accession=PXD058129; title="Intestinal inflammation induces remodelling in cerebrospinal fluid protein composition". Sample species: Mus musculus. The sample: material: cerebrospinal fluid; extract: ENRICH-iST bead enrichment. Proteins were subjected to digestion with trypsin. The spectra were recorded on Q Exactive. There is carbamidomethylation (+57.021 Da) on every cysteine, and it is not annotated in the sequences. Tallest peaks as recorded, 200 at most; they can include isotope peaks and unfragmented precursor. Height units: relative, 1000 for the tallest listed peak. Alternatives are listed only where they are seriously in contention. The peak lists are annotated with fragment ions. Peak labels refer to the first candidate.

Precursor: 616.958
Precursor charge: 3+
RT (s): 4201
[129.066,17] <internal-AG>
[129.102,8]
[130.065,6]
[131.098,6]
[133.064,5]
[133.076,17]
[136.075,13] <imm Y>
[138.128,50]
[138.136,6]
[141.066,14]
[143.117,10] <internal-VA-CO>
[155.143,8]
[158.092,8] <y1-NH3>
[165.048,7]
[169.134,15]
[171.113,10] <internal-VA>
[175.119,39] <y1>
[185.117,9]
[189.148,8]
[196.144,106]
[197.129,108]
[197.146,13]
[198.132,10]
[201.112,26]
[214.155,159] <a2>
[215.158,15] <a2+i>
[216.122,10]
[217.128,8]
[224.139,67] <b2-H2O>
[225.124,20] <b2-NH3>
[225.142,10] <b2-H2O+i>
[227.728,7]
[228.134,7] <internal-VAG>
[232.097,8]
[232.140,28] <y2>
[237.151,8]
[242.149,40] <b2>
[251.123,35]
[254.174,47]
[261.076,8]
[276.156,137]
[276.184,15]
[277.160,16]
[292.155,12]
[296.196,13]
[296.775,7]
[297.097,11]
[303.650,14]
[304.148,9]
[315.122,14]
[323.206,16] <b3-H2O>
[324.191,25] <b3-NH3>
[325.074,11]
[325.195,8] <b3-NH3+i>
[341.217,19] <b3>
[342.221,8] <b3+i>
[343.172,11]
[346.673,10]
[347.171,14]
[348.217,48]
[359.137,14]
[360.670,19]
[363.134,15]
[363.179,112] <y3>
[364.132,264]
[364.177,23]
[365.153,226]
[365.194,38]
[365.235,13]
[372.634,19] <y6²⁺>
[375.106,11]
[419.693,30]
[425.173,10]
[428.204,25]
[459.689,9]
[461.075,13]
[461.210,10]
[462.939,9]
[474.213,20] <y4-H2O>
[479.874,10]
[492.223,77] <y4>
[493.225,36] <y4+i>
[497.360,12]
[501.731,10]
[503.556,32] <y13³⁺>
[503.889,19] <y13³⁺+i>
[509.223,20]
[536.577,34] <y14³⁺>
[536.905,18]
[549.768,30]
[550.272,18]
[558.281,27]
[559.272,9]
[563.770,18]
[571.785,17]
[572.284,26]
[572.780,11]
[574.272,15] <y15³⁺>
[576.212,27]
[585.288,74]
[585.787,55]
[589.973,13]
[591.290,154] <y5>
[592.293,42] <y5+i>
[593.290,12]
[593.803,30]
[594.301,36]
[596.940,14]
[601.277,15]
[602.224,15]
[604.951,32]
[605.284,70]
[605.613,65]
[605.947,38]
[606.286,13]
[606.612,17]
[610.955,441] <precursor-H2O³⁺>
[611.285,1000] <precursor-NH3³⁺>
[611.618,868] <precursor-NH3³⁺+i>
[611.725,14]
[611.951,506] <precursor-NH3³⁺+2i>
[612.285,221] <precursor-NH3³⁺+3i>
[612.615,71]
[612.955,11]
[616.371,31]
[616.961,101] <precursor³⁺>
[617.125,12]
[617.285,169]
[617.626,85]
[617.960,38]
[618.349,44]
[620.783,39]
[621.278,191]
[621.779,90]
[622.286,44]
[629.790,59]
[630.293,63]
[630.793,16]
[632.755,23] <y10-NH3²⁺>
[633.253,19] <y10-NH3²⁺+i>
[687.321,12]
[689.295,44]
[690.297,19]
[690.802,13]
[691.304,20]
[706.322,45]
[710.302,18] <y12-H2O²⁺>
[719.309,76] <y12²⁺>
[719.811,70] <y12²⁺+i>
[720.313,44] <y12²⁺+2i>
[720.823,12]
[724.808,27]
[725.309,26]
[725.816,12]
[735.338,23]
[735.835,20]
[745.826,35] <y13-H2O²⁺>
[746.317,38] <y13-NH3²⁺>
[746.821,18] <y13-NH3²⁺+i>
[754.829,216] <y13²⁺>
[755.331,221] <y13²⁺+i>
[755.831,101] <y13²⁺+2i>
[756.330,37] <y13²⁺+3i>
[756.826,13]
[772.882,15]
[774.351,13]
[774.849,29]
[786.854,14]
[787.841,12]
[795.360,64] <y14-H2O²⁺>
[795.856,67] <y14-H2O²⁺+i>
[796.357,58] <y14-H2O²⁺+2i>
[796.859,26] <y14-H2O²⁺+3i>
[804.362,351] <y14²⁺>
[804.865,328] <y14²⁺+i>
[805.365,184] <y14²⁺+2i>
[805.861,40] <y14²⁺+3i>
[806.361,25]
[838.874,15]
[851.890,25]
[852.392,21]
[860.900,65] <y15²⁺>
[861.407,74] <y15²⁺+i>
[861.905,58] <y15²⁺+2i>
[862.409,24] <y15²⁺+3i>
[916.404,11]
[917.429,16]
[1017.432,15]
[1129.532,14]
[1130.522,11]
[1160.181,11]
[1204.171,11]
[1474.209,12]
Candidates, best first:
  QLVAGVNYFLDVEMGR + a calcium ion in place of two protons (+37.947 Da) (site open): fairly confident
Protein match: Cystatin-C (Cst3, P21460); Observed mass: 1847.852 Da